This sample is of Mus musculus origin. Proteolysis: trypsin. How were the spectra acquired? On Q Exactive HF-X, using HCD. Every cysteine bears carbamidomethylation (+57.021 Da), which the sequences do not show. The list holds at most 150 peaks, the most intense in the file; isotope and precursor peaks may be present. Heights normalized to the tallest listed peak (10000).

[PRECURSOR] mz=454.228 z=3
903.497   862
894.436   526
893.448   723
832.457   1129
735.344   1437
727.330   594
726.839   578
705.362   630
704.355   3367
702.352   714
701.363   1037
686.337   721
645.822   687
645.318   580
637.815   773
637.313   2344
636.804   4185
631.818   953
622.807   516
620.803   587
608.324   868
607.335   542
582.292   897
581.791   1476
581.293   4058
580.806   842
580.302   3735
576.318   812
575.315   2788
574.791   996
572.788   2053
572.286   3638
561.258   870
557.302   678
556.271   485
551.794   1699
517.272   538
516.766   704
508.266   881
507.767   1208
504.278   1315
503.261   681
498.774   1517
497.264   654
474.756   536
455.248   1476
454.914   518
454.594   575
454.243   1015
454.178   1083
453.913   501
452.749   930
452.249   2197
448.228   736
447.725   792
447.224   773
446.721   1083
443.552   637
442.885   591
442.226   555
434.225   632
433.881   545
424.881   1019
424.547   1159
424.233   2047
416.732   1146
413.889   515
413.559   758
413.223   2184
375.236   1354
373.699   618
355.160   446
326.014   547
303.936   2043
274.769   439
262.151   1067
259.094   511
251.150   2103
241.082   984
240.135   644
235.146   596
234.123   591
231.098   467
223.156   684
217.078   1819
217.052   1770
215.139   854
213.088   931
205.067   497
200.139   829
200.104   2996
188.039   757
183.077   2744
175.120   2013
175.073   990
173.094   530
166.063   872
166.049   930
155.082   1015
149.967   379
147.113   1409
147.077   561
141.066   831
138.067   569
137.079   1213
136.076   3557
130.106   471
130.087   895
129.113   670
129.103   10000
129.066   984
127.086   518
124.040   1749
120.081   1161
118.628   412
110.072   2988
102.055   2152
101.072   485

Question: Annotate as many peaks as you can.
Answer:
175.120  y1
262.151  y2
375.236  y3
504.278  y4
575.315  y5
704.355  y6
832.457  y7
416.732  y7++
903.497  y8
452.249  y8++
516.766  y9++
581.293  y10++
645.318  y11++
200.104  b2
557.302  y5-H2O
686.337  y6-H2O
507.767  y9-H2O++
572.286  y10-H2O++
636.804  y11-NH3++
183.077  b2-NH3
101.072  immonium Q
102.055  immonium E
129.113  immonium R
452.749  y8++ isotope
508.266  y9-H2O++ isotope
517.272  y9++ isotope
572.788  y10-H2O++ isotope
576.318  y5 isotope
581.791  y10++ isotope
582.292  y10++ 2nd isotope
645.822  y11++ isotope
705.362  y6 isotope

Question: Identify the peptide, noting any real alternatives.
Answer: AQEEAKEAELSR, secure, 99%